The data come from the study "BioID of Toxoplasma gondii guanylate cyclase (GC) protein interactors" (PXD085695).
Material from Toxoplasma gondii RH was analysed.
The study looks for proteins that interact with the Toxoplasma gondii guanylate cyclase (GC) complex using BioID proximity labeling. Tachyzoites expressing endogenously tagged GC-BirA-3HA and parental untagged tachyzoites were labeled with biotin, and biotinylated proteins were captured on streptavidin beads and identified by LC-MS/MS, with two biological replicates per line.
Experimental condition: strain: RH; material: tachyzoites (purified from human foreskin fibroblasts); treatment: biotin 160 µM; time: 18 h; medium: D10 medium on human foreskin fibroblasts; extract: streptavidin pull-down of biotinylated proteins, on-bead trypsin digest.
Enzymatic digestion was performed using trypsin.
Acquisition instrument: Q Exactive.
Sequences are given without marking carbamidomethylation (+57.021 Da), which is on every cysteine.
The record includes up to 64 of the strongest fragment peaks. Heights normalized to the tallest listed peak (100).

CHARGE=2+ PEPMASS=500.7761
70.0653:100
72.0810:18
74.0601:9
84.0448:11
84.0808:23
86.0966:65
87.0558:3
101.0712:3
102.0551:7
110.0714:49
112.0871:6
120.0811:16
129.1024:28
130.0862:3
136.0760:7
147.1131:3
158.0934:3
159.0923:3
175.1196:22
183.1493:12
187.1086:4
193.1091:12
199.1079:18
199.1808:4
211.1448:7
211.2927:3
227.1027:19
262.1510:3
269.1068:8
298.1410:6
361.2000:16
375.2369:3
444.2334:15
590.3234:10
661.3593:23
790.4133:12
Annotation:
175.1196: y1 +R
262.1510: y2 +S
375.2369: y3 +L
590.3234: y5 +SQ
661.3593: y6 +A
790.4133: y7 +E
444.2334: y8 2+ +P
211.1448: b2 +LP
158.0934: y1-NH3
183.1493: a2
199.1079: internal PE-CO
227.1027: internal PE
298.1410: internal PEA
70.0653: immonium P
84.0448: immonium E-H2O
86.0966: immonium L/I
101.0712: immonium Q
102.0551: immonium E
112.0871: immonium R-NH3
Candidate peptides:
1. LPEASQLSR	confident, 99%
Molecular formula: C42H73N13O15
Calculated monoisotopic mass: 999.5349 Da
Mass error: +2.7 ppm
Intensity explained: 63%
Bond coverage: 7 of 8
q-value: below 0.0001